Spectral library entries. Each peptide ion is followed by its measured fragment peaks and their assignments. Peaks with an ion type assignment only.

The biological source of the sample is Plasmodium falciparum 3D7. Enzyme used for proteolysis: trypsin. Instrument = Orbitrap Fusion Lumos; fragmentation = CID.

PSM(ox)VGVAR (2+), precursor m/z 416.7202
[157.098,103] "a2"
[175.119,117] "y1"
[185.092,110] "b2"
[229.130,47] "y2-NH3"
[246.156,85] "y2"
[268.129,91] "b3-CH4SO"
[314.117,67] "b3-H2O"
[324.678,55] "y6 2+"
[332.128,207] "b3"
[345.227,35] "y3"
[367.201,33] "b4-CH4SO"
[368.193,54] "y7 2+"
[384.722,999] "parent-CH4SO 2+"
[431.195,139] "b4"
[501.315,406] "y5"
[584.352,132] "y6-CH4SO"
[648.352,316] "y6"
[658.326,30] "b7"
[671.385,83] "y7-CH4SO"
[717.376,40] "y7-H2O"
[735.380,273] "y7"
Reliability: confident

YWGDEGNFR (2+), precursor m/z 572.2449
[322.155,239] "a2"
[350.150,312] "b2"
[407.173,17] "b3"
[482.203,16] "y8-NH3 2+"
[490.715,118] "y8 2+"
[493.252,101] "y4"
[522.200,41] "b4"
[622.294,112] "y5"
[651.239,21] "b5"
[737.322,63] "y6"
[794.343,999] "y7"
[980.420,29] "y8"
Reliability: confident

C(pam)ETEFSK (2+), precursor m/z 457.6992
[147.113,26] "y1"
[234.145,138] "y2"
[276.101,188] "a2"
[286.086,26] "b2-H2O"
[304.096,267] "b2"
[381.214,246] "y3"
[405.144,99] "b3"
[492.246,36] "y4-H2O"
[510.256,129] "y4"
[516.179,46] "b4-H2O"
[534.186,45] "b4"
[593.290,54] "y5-H2O"
[611.303,999] "y5"
[740.347,72] "y6"
Reliability: fairly confident